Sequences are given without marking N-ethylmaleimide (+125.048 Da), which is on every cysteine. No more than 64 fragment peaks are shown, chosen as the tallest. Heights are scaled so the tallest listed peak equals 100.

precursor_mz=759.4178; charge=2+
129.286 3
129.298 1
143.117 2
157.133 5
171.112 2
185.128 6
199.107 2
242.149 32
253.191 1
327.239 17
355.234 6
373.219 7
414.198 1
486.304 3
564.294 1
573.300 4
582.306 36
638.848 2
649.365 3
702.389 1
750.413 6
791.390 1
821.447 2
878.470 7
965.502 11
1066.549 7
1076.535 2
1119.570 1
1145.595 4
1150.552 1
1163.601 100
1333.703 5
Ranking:
1) ALGLPTSGATYLPTR, very high
Modifications: none
Elemental formula: C68H112N18O21
Precursor error: -2.6 ppm
Backbone bonds with an ion: 11 of 14
Observed mass: 1516.821 Da
Residues whose order the peaks leave open: A1-L2, P13-R15
Fragment ions: {"143.117": "int. LG-CO", "157.133": "a2", "171.112": "int. LG", "185.128": "b2", "199.107": "int. PT", "242.149": "b3", "327.239": "a4", "355.234": "b4", "373.219": "y3", "414.198": "int. PTSGA", "486.304": "y4", "573.300": "y11-H2O 2+", "582.306": "y11 2+", "638.848": "y12 2+", "649.365": "y5", "750.413": "y6", "821.447": "y7", "878.470": "y8", "965.502": "y9", "1066.549": "y10", "1145.595": "y11-H2O", "1163.601": "y11", "1333.703": "y13"}

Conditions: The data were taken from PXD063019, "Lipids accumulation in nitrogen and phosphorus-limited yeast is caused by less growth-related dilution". The study's record names Yarrowia lipolytica and Rhodotorula toruloides. Recorded for this sample: strain: IFO0880; material: cells; method: label-free data-dependent acquisition, Orbitrap Fusion Lumos. Proteolytic enzyme: trypsin. Ion dissociation was performed by HCD.